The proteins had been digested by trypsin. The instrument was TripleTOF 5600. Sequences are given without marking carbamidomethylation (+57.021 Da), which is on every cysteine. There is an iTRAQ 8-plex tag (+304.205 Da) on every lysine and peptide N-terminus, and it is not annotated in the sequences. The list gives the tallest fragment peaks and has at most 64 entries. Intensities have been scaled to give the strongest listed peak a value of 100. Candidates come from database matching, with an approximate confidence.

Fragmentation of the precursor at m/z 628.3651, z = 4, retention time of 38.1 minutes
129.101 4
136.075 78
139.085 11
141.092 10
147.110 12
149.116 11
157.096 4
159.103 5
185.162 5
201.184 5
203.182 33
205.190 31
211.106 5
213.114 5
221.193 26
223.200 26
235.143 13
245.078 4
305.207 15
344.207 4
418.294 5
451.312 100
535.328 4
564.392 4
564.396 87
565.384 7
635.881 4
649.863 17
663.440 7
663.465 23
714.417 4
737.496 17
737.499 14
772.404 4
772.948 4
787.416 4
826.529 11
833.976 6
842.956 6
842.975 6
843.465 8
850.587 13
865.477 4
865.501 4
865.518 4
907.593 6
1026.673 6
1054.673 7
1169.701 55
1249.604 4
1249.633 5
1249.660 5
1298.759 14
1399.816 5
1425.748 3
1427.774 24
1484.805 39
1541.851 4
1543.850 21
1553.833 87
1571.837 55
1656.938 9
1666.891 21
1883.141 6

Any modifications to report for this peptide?
No reportable modification.

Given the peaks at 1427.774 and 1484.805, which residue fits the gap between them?
Difference 57.031, in line with glycine (G) (residue mass 57.021).

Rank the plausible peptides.
KLGFDEEGSLYVLK (confidence 0.99)

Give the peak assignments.
immonium Y 136.075
y1+ 451.312
y2+ 564.396
y3+ 663.465
b1+ 737.499
y4+ 826.529
b10++ 842.975
b2+ 850.587
b3+ 907.593
b4+ 1054.673
b5+ 1169.701
b6+ 1298.759
b7+ 1427.774
b8+ 1484.805
a9+ 1543.850
b9-H2O+ 1553.833
b9+ 1571.837
b10-H2O+ 1666.891

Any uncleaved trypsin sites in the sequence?
Yes, 1: after K1.

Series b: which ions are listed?
b1, b2, b3, b4, b5, b6, b7, b8, b9 and b10.